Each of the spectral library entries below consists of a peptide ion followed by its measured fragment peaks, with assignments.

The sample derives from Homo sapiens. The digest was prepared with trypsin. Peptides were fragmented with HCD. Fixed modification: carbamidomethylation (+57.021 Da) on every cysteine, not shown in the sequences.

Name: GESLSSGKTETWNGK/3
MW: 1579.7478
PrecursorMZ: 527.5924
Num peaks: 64
110.07 12
120.08 14
124.04 13
129.10 39 y1-18
136.08 36
141.07 44
147.11 12 y1
159.08 56 a2
159.09 5 imm(W)
173.13 37 int. SL-28
175.12 15
186.12 20 y2-18
187.07 54 b2
201.12 27 int. SL
204.13 16 y2
256.00 6
256.09 21 b3-18
274.10 20 b3
283.14 46
284.01 14
311.14 22
318.18 19 y3
321.66 6
359.19 6 int. KTE
369.18 6 b4-18
371.19 16
391.21 7
400.23 6
422.22 23
428.74 6
444.73 15
445.23 20
459.90 6
468.98 11
477.26 6
496.99 12
500.28 15
502.26 6
504.26 11 y4
510.76 14 y9(2+)
518.26 6
554.27 32 y10(2+)
588.79 14 y11-18(2+)
597.79 100 y11(2+)
605.31 25 y5
617.33 7
625.30 7
641.31 23
642.32 33
654.34 21 y12(2+)
668.34 11
680.34 6
688.85 15 y13-18(2+)
697.85 90 y13(2+)
734.35 15 y6
735.36 6
740.38 15
741.38 46
797.37 13
835.39 41 y7
843.42 11
889.45 7
1194.57 11 y11
1195.60 7
Confidence: 0.99